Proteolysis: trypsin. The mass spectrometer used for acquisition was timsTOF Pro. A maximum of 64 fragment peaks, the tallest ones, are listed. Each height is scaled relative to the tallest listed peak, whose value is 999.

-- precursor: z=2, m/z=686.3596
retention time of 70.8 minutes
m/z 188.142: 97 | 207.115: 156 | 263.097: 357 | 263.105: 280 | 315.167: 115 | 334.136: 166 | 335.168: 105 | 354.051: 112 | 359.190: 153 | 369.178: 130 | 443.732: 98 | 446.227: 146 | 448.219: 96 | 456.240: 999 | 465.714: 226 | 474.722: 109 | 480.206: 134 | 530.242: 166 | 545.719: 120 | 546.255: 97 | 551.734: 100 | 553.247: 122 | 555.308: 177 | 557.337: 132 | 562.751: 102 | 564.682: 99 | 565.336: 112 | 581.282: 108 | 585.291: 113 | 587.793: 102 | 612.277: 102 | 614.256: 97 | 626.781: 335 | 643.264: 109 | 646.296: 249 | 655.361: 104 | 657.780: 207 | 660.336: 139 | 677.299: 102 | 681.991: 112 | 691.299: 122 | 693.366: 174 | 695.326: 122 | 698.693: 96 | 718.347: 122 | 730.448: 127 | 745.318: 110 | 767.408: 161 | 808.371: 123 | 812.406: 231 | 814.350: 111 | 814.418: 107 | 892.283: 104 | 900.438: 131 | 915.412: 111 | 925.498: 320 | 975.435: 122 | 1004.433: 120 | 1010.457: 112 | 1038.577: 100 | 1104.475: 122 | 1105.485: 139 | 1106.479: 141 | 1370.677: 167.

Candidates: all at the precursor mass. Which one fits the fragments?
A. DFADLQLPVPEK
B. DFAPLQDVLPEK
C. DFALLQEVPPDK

Select C (DFALLQEVPPDK).

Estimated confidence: 99%
Peak assignments: 456.240 (y(4)) | 925.498 (y(8)) | 263.105 (b(2)) | 812.406 (y(7)) | 555.308 (y(5)) | 334.136 (b(3)) | 359.190 (y(3)) | 1038.577 (y(9))